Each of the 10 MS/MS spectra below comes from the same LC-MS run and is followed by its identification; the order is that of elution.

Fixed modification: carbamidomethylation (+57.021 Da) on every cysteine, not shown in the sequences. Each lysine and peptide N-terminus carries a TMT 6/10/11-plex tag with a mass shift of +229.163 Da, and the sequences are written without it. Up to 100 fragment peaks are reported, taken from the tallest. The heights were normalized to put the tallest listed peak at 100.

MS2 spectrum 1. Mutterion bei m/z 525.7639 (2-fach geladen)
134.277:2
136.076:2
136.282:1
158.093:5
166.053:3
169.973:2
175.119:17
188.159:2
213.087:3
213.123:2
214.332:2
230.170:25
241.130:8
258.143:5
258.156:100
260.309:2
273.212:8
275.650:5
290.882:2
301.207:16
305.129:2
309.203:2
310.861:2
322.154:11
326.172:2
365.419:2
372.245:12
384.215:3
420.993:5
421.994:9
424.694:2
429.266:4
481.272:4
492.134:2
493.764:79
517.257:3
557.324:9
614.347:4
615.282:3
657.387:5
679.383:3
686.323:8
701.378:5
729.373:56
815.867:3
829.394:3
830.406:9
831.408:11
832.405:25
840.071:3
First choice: AAGQGDM(+15.99)R [very strong, 99%]
Modifications: oxidation on M7
Molecular formula: C38[13C]4H72N13[15N]O15S
From protein: High mobility group nucleosome-binding domain-containing protein 5 (HMGN5, P82970)
Residues the ladder does not order: none
Fragment matches: y1-NH3 = 158.09; y1 = 175.12; intact tag = 230.17; y2-CH4SO = 258.16; a1 = 273.21; b1 = 301.21; y2-NH3 = 305.13; y2 = 322.15; b2 = 372.25; b3 = 429.27; parent-CH4SO 2+ = 493.76; b4 = 557.32; b5 = 614.35; y6-CH4SO = 615.28; y7-CH4SO = 686.32; a6 = 701.38; b6 = 729.37

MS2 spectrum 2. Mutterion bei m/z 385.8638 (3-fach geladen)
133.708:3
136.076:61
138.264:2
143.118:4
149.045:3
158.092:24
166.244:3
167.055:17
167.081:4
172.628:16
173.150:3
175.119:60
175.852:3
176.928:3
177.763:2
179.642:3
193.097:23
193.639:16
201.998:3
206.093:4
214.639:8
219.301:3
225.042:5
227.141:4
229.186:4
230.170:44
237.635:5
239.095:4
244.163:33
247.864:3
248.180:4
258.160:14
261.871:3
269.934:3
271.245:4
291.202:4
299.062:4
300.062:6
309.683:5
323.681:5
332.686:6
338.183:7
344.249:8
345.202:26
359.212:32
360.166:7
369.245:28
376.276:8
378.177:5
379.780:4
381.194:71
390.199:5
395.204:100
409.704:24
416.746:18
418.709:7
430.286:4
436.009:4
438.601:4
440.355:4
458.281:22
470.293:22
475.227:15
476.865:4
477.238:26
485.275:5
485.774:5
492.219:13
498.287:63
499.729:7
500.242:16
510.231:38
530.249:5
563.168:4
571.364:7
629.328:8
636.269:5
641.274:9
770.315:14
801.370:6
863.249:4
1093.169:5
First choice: REMDGYR [very strong, 99%]
Modifications: only the fixed ones
Molecular formula: C45[13C]4H79N14[15N]O15S
Residues the ladder does not order: none
Fragment matches: immonium Y = 136.08; y1-NH3 = 158.09; y1 = 175.12; b1 2+ = 193.64; intact tag = 230.17; b2 2+ = 258.16; b3 2+ = 323.68; y2 = 338.18; y3-NH3 = 378.18; b4 2+ = 381.19; y3 = 395.20; b5 2+ = 409.70; y4-H2O = 492.22; b2-NH3 = 498.29; y4 = 510.23; b3-NH3 = 629.33; y5 = 641.27; y6 = 770.32; b5-NH3 = 801.37

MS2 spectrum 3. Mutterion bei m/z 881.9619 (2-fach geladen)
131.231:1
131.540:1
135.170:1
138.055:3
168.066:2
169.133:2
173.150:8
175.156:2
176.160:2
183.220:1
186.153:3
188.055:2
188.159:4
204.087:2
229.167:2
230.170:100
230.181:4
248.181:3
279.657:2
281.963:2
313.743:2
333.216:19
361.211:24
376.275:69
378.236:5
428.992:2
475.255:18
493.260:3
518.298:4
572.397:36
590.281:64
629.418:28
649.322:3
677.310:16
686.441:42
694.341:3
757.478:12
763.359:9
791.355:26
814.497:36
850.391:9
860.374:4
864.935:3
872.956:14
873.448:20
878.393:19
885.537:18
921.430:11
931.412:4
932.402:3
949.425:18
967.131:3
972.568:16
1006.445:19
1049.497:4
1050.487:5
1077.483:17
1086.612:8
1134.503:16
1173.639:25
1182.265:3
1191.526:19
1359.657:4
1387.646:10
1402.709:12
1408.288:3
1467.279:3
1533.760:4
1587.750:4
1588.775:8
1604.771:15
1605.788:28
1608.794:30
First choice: MNDSNSAGAGGPVK [very strong, 99%]
Modifications: only the fixed ones
Molecular formula: C67[13C]8H125N19[15N]2O25S
From protein: Ras-related protein Rab-8B (RAB8B, Q92930)
Residues the ladder does not order: P12-V13
Fragment matches: intact tag = 230.17; a1 = 333.22; b1 = 361.21; y1 = 376.28; b2 = 475.26; y3 = 572.40; b3 = 590.28; y4 = 629.42; a4 = 649.32; b4 = 677.31; y5 = 686.44; y6 = 757.48; a5 = 763.36; b5 = 791.36; y7 = 814.50; a6 = 850.39; b6-H2O = 860.37; parent-H2O 2+ = 872.96; parent-NH3 2+ = 873.45; b6 = 878.39; y8 = 885.54; a7 = 921.43; b7-H2O = 931.41; b7-NH3 = 932.40; b7 = 949.43; y9 = 972.57; b8 = 1006.45; b9 = 1077.48; y10 = 1086.61; b10 = 1134.50; y11 = 1173.64; b11 = 1191.53; a13 = 1359.66; b13 = 1387.65; y13 = 1402.71

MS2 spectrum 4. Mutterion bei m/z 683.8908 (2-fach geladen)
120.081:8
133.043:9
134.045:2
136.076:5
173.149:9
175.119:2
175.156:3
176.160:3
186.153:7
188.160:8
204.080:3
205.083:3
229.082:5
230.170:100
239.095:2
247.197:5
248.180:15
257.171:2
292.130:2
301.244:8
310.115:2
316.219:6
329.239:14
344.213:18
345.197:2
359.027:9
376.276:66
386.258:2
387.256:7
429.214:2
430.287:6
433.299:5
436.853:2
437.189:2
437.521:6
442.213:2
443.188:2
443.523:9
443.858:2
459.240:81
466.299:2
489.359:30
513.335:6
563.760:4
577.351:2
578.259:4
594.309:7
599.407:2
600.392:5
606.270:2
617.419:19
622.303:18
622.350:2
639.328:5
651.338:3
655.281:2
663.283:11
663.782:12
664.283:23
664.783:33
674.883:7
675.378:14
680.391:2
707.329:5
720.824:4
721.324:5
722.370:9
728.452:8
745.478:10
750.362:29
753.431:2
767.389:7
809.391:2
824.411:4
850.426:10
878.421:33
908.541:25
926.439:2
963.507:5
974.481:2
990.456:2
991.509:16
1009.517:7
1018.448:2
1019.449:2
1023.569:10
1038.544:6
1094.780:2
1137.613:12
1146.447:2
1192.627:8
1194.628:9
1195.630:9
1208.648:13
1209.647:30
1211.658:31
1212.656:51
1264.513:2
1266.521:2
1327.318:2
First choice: NDYQQLK [very strong, 99%]
Modifications: only the fixed ones
Molecular formula: C55[13C]8H101N13[15N]2O18
From protein: Insulin-like growth factor 1 receptor (IGF1R, P08069)
Residues the ladder does not order: none
Fragment matches: immonium Y = 136.08; intact tag = 230.17; a1 = 316.22; b1 = 344.21; y1 = 376.28; b2-NH3 = 442.21; b2 = 459.24; y2 = 489.36; a3 = 594.31; y3-H2O = 599.41; y3-NH3 = 600.39; y3 = 617.42; b3 = 622.30; parent-H2O 2+ = 674.88; parent-NH3 2+ = 675.38; a4 = 722.37; y4-NH3 = 728.45; y4 = 745.48; b4 = 750.36; a5 = 850.43; b5 = 878.42; y5 = 908.54; a6 = 963.51; b6-NH3 = 974.48; b6 = 991.51; y6 = 1023.57

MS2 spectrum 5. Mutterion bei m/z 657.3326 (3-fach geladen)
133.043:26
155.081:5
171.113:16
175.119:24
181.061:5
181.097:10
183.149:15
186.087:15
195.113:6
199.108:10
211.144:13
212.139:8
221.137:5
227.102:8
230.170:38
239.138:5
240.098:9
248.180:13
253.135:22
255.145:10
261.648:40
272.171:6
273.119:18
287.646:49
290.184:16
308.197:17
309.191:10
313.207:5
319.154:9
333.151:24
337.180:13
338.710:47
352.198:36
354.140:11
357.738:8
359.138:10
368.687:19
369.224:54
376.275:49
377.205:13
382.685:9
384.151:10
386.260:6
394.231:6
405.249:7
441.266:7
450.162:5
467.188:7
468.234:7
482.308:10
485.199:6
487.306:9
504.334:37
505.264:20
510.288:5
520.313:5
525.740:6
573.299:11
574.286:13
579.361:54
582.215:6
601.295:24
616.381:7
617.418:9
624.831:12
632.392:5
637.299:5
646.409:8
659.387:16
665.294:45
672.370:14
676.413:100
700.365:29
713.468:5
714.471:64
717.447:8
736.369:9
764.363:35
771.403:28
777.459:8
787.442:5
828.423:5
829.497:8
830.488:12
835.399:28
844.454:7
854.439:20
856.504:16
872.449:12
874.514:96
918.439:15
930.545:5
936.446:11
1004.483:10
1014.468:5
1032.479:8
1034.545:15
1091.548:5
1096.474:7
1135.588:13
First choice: M(+15.99)QCVATCPTPPLPPR [very strong, 99%]
Modifications: oxidation on M1
Molecular formula: C81[13C]4H141N22[15N]O24S3
From protein: Mucin-5AC (MUC5AC, P98088)
Residues the ladder does not order: none
Fragment matches: immonium C(cam) = 133.04; internal VA = 171.11; y1 = 175.12; internal PT-H2O = 181.10; internal PL-CO = 183.15; internal PP = 195.11; internal PT = 199.11; internal PL = 211.14; intact tag = 230.17; y2-NH3 = 255.15; y2 = 272.17; y5 2+ = 290.18; internal PPL = 308.20; y6 2+ = 338.71; y3-NH3 = 352.20; internal TCP = 359.14; y3 = 369.22; b1 = 377.21; internal PPLP = 405.25; b2-CH4SO = 441.27; y4 = 482.31; b2 = 505.26; y5 = 579.36; b3-CH4SO = 601.30; a3 = 637.30; y6-NH3 = 659.39; b3 = 665.29; y6 = 676.41; b4-CH4SO = 700.37; a4 = 736.37; b4 = 764.36; b5-CH4SO = 771.40; y7 = 777.46; b5 = 835.40; y8-H2O = 856.50; b6-CH4SO = 872.45; y8 = 874.51; b6-H2O = 918.44; b6 = 936.45; b7-CH4SO = 1032.48; y9 = 1034.55; b7 = 1096.47; y10 = 1135.59

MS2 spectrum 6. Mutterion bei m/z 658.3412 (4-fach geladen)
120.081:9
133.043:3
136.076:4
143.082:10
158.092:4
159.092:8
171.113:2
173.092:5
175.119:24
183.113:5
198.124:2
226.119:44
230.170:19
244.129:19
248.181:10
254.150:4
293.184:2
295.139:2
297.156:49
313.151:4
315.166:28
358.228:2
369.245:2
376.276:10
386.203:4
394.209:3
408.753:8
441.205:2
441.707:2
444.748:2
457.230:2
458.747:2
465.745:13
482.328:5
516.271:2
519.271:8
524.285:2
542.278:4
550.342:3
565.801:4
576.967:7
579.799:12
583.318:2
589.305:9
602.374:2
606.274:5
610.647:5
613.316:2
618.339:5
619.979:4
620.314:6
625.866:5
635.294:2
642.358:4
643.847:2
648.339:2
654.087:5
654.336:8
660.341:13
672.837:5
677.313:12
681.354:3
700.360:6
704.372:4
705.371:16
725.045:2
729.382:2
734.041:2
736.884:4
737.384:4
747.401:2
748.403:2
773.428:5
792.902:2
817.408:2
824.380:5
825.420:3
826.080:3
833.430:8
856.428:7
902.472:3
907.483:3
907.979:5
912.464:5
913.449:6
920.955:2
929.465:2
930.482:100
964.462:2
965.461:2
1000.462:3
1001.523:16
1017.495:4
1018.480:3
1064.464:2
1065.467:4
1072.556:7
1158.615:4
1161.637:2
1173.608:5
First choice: RLCQENQWLRDELAGTQQR [very strong, 99%]
Modifications: only the fixed ones
Molecular formula: C107[13C]4H181N36[15N]O35S
From protein: Kinesin light chain 4 (KLC4, Q9NSK0)
Residues the ladder does not order: R1-E5, N6-Q7
Fragment matches: immonium C(cam) = 133.04; y1-NH3 = 158.09; immonium W = 159.09; y1 = 175.12; intact tag = 230.17; b5 2+ = 458.75; b2-NH3 = 482.33; b11 3+ = 576.97; b7 2+ = 579.80; y5 = 589.31; b12 3+ = 619.98; b12 3+ isotope = 620.31; b3-NH3 = 642.36; y11 2+ = 643.85; parent-NH3 4+ = 654.09; parent-NH3 4+ isotope = 654.34; y6 = 660.34; b8 2+ = 672.84; b14 3+ = 681.35; b15 3+ = 700.36; b9 2+ = 729.38; b16 3+ = 734.04; y12 2+ = 736.88; y12 2+ isotope = 737.38; y7 = 773.43; b11-NH3 2+ = 856.43; y8 = 902.47; y15-H2O 2+ = 913.45; b12-NH3 2+ = 920.96; b12 2+ = 929.47; y9-NH3 = 1000.46; y9 = 1017.50; y10 = 1173.61

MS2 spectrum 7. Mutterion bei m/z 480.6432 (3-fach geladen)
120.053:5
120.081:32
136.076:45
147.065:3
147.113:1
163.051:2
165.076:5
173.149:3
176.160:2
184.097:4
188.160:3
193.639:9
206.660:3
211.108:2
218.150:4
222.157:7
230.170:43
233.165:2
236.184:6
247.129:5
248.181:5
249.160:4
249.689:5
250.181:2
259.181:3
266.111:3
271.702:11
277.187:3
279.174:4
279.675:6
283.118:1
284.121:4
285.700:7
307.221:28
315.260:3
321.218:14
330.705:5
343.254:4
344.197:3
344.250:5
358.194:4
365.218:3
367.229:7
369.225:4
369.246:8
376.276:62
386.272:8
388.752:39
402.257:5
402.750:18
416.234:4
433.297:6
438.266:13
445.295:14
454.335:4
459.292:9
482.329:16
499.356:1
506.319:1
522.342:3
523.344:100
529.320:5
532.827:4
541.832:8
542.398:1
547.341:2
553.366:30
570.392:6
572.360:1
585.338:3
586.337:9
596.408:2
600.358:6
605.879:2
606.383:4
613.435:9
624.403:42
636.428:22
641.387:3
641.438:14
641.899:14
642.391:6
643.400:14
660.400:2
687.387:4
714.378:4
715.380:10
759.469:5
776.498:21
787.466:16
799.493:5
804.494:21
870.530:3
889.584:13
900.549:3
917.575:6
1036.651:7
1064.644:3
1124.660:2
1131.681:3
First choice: RIAAYLFK [very strong, 99%]
Modifications: only the fixed ones
Molecular formula: C64[13C]8H116N14[15N]2O14
From protein: Clathrin heavy chain 1 (CLTC, Q00610)
Residues the ladder does not order: none
Fragment matches: immonium F = 120.08; immonium Y = 136.08; b1 2+ = 193.64; intact tag = 230.17; b2 2+ = 250.18; b3-NH3 2+ = 277.19; b3 2+ = 285.70; b4 2+ = 321.22; y1 = 376.28; b1 = 386.27; b5 2+ = 402.75; b6 2+ = 459.29; b2-NH3 = 482.33; b2 = 499.36; y2-NH3 = 506.32; y2 = 523.34; b7 2+ = 532.83; a3 = 542.40; b3-NH3 = 553.37; b3 = 570.39; b4-NH3 = 624.40; y3 = 636.43; a5 = 776.50; b5-NH3 = 787.47; y4 = 799.49; b5 = 804.49; y5 = 870.53; a6 = 889.58; b6-NH3 = 900.55; b6 = 917.58; a7 = 1036.65; b7 = 1064.64

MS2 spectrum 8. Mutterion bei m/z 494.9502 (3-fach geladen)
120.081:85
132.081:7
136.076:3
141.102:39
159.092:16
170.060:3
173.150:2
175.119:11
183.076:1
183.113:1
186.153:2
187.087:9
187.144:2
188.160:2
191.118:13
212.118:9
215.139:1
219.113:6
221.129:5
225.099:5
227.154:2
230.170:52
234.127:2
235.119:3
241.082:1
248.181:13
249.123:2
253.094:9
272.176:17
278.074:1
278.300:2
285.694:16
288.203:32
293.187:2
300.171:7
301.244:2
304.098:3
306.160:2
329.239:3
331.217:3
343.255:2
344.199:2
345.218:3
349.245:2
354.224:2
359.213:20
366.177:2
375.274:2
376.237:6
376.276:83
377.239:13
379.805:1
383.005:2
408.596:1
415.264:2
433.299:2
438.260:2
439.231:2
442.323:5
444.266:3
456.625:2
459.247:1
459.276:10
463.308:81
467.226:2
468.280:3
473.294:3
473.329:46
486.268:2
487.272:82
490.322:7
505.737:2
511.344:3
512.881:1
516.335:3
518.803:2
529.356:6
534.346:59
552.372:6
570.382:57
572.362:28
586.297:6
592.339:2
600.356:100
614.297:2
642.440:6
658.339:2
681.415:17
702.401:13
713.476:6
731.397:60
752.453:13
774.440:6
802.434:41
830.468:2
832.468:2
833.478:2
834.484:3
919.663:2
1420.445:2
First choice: EQIMAFASK [very strong, 99%]
Modifications: only the fixed ones
Molecular formula: C61[13C]8H113N13[15N]2O18S
From protein: Ubiquinone biosynthesis monooxygenase COQ6, mitochondrial (COQ6, Q9Y2Z9)
Residues the ladder does not order: none
Fragment matches: immonium F = 120.08; internal AF-CO = 191.12; internal AF = 219.11; intact tag = 230.17; a1 = 331.22; b1 = 359.21; y1 = 376.28; a2 = 459.28; y2 = 463.31; b2 = 487.27; y3-H2O = 516.34; y3 = 534.35; a3 = 572.36; b3 = 600.36; y4 = 681.42; b4 = 731.40; y5 = 752.45; a5 = 774.44; b5 = 802.43

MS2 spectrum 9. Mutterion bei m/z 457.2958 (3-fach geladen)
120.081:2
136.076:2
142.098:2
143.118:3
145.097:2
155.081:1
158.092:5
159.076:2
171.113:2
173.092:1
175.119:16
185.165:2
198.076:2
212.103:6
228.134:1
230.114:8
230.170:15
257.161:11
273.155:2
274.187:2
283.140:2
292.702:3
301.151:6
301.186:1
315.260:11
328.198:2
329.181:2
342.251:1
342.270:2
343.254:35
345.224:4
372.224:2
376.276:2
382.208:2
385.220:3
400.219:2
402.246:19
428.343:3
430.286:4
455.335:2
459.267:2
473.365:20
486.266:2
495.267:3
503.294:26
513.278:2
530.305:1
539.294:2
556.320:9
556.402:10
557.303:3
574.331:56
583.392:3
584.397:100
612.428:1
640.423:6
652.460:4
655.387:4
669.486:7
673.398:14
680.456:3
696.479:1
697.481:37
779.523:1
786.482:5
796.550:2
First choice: ILQLVATGAVR [very strong, 99%]
Modifications: only the fixed ones
Molecular formula: C59[13C]4H113N16[15N]O16
From protein: Glutamine--tRNA ligase (QARS1, P47897)
Residues the ladder does not order: L2-Q3
Fragment matches: internal VA-CO = 143.12; internal AT-CO = 145.10; internal AT-H2O = 155.08; y1-NH3 = 158.09; internal TG = 159.08; internal VA = 171.11; internal AT = 173.09; y1 = 175.12; internal ATG-H2O = 212.10; internal GAV = 228.13; internal ATG = 230.11; intact tag = 230.17; y2-NH3 = 257.16; y2 = 274.19; internal ATGA = 301.15; a1 = 315.26; y3-NH3 = 328.20; internal VATG = 329.18; b1 = 343.25; y3 = 345.22; y4-NH3 = 385.22; y4 = 402.25; a2 = 428.34; y5-NH3 = 486.27; y5 = 503.29; y6-H2O = 556.32; a3 = 556.40; y6-NH3 = 557.30; y6 = 574.33; b3 = 584.40; y7-H2O = 655.39; a4 = 669.49; y7 = 673.40; b4-NH3 = 680.46; b4 = 697.48; b5-NH3 = 779.52; y8 = 786.48; b5 = 796.55

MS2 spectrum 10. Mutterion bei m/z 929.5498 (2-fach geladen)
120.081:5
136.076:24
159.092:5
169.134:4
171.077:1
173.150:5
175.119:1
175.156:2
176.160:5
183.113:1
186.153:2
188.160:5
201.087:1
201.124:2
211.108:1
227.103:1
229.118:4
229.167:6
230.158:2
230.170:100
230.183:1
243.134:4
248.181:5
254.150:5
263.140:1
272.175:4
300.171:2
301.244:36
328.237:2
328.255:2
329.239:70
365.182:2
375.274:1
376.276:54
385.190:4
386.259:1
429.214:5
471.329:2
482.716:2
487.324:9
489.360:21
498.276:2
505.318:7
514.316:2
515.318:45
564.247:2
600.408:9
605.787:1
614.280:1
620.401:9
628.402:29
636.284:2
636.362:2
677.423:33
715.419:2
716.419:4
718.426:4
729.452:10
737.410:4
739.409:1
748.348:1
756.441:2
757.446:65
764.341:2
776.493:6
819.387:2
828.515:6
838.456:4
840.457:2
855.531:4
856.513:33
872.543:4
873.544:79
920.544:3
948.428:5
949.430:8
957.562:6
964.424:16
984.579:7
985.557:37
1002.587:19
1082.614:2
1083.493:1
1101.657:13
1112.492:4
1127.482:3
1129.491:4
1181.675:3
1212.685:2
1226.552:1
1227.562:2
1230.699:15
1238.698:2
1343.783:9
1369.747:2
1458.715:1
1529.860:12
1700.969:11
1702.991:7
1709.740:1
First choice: VWLEVEPVGMLK [very strong, 99%]
Modifications: only the fixed ones
Molecular formula: C82[13C]8H146N16[15N]2O21S
From protein: Cell surface glycoprotein MUC18 (MCAM, P43121)
Residues the ladder does not order: none
Fragment matches: immonium W = 159.09; internal EV-CO = 201.12; internal EV-H2O = 211.11; internal EP = 227.10; internal EV = 229.12; intact tag = 230.17; internal LE = 243.13; internal PVG = 254.15; internal WL-CO = 272.18; internal WL = 300.17; a1 = 301.24; b1 = 329.24; y1 = 376.28; internal PVGM = 385.19; internal WLE = 429.21; a2 = 487.32; y2 = 489.36; internal PVGML = 498.28; b2 = 515.32; a3 = 600.41; y3 = 620.40; b3 = 628.40; y4 = 677.42; a4 = 729.45; b4 = 757.45; y5 = 776.49; a5 = 828.52; b5 = 856.51; y6 = 873.54; parent-H2O 2+ = 920.54; a6 = 957.56; y7-H2O = 984.58; b6 = 985.56; y7 = 1002.59; b7 = 1082.61; y8 = 1101.66; b8 = 1181.68; y9-H2O = 1212.69; y9 = 1230.70; b9 = 1238.70; y10 = 1343.78; b10 = 1369.75; y11 = 1529.86

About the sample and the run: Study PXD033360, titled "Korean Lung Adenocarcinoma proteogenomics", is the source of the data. Species of origin: Homo sapiens. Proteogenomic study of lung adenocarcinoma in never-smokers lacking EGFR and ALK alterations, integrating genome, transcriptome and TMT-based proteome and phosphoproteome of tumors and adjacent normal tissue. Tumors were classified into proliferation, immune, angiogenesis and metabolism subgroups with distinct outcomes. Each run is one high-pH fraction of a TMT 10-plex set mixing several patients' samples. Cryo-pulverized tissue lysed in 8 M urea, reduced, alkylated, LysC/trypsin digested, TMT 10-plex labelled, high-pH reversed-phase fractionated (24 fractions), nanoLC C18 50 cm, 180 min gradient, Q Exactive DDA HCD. Proteins were proteolysed with trypsin. Instrument used: Q Exactive. Fragmentation used: HCD.